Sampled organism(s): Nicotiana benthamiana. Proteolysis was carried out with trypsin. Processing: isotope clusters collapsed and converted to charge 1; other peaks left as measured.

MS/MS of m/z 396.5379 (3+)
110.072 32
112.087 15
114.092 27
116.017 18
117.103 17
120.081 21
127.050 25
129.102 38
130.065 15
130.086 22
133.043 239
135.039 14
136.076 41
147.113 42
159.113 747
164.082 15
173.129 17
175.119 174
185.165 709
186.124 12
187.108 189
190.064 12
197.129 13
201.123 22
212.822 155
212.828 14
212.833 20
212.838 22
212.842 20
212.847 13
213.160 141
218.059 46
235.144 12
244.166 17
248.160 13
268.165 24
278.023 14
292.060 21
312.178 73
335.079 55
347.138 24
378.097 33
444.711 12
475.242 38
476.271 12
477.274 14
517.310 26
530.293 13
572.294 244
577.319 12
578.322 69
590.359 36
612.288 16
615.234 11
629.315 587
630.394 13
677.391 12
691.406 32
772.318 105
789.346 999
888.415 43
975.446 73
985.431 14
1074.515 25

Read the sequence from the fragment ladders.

Precursor m/z 396.5379, charge 3+, neutral mass 1186.592 Da.

The y-ion series, read from the C-terminus, with a start of 19.018 (water plus a proton):
y1 175.119: +156.101 = R
y2 312.178: +137.059 = H
y3 475.242: +163.064 = Y
y4 572.294: +97.052 = P
y5 629.315: +57.021 = G
y6 789.346: +160.031 = C(+57.02)
y7 888.415: +99.069 = V
y8 975.446: +87.031 = S
y9 1074.515: +99.069 = V
Gap between the last y ion and the whole peptide (MH+): 113.08 = L/I

Spectrum assigned to LVSVC[Carbamidomethyl]GPYHR (calc. 1186.592 Da). Caveat: nothing in these steps tells L from I.

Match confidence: near certain, 99%
Ions assigned: 110.07 is immonium H | 112.09 is immonium R-NH3 | 133.04 is immonium C(cam) | 136.08 is immonium Y | 159.11 is internal VS-CO | 175.12 is y1 | 185.17 is a2 | 187.11 is internal VS | 190.06 is internal C[Carbamidomethyl]G-CO | 213.16 is b2 | 218.06 is internal C[Carbamidomethyl]G | 312.18 is y2 | 347.14 is internal SVC[Carbamidomethyl] | 444.71 is y7²⁺ | 475.24 is y3 | 572.29 is y4 | 612.29 is y5-NH3 | 629.32 is y5 | 772.32 is y6-NH3 | 789.35 is y6 | 888.42 is y7 | 975.45 is y8 | 1074.52 is y9